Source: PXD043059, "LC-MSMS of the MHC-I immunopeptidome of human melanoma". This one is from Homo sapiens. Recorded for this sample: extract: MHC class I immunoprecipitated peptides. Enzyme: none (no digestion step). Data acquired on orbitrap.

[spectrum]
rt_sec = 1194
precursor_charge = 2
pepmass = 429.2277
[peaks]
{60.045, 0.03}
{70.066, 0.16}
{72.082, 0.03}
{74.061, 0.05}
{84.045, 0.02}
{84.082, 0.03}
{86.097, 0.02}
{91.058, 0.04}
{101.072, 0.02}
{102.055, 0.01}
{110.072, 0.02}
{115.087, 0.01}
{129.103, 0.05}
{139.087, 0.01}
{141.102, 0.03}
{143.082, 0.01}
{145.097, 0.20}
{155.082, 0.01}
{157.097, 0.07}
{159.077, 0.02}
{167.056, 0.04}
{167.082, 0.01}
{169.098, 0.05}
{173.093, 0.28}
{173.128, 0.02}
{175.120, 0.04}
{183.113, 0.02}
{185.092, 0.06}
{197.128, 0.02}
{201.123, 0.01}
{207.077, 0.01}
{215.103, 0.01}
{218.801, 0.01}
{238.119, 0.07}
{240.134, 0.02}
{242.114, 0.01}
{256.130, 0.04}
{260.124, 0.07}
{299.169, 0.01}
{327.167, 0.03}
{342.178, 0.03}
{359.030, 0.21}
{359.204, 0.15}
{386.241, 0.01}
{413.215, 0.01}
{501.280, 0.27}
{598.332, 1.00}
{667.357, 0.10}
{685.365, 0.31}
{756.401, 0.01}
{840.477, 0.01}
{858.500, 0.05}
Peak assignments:
- 598.33: y6
- 685.37: y7
- 173.09: b2
- 501.28: y5
- 145.10: a2
- 70.07: immonium P
- 359.20: y3
- 667.36: y7-H2O
- 260.12: b3
- 157.10: int(SP-CO)
- 238.12: int(ASP-H2O)
- 185.09: int(SP)
- 169.10: int(PA)
- 74.06: a1
- 256.13: int(ASP)
- 175.12: y1
- 60.05: immonium S
- 342.18: y3-NH3
- 141.10: int(PA-CO)
- 327.17: int(ASPA)
- 240.13: int(PAA)
- 159.08: int(AS)
- 756.40: y8
- 167.08: int(SP-H2O)
- 155.08: b2-H2O
- 242.11: b3-H2O
- 143.08: int(AA)
- 115.09: int(AA-CO)
- 413.22: y4-NH3
Call: TASPAAPSR (confidence 0.99)
Monoisotopic mass: 856.4403 Da; Mass error: +0.7 ppm; Intensity explained: 82%; Backbone bonds with an ion: 6 of 8; Protein match: Regulator of G-protein signaling 19 (RGS19, P49795); Species: Homo sapiens